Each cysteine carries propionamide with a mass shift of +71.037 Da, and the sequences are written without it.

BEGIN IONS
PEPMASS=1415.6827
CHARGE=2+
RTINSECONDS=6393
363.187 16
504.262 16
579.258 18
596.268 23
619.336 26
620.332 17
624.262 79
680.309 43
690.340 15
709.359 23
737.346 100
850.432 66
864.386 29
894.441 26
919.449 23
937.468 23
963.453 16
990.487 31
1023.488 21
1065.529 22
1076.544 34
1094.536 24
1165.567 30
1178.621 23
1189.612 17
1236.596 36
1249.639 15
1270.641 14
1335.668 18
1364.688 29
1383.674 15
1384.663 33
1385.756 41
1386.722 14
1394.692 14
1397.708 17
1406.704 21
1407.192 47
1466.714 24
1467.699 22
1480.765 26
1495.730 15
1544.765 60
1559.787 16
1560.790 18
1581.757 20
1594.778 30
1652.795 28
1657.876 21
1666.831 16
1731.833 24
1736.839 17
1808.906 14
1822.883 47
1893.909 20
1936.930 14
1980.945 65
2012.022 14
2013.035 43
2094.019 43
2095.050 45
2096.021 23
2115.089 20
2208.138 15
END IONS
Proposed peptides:
1. DLEEHIISAGLADMVAAAETITTDSEK | 99%
PTMs: none
Calculated monoisotopic mass: 2829.3590 Da
Precursor error: -2.9 ppm
Share of listed intensity explained: 59%
Bonds covered: 18 of 26
Organism: Homo sapiens
Order not fixed by the main ion series: D1-H5, T20-I21, T23-D24, S25-K27
What each peak is:
ion	m/z
y3	363.187
y5	579.258
a5	596.268
b5	624.262
y6	680.309
b6	737.346
b7	850.432
y8	894.441
b8-H2O	919.449
b8	937.468
b9-H2O	990.487
y9	1023.488
b10	1065.529
y10	1094.536
y11	1165.567
b11	1178.621
y12	1236.596
b12	1249.639
y13	1335.668
b13	1364.688
precursor-H2O++	1406.704
precursor-NH3++	1407.192
y14	1466.714
b14	1495.730
y15	1581.757
b15	1594.778
y16	1652.795
b17	1736.839
y18	1822.883
y19	1893.909
b19	1936.930
y20	1980.945
y21	2094.019

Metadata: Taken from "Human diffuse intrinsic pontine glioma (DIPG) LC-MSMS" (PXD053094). The sample material stems from Homo sapiens. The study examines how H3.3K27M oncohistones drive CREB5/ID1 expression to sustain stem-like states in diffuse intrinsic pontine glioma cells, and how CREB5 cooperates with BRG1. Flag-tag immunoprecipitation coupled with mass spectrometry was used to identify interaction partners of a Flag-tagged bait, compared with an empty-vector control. Conditions of this sample: material: anti-Flag immunoprecipitate from whole-cell lysate; extract: Flag affinity pull-down, SDS-PAGE gel bands. Cleaved with trypsin. Instrument used: Q Exactive HF. Fragmentation used: HCD.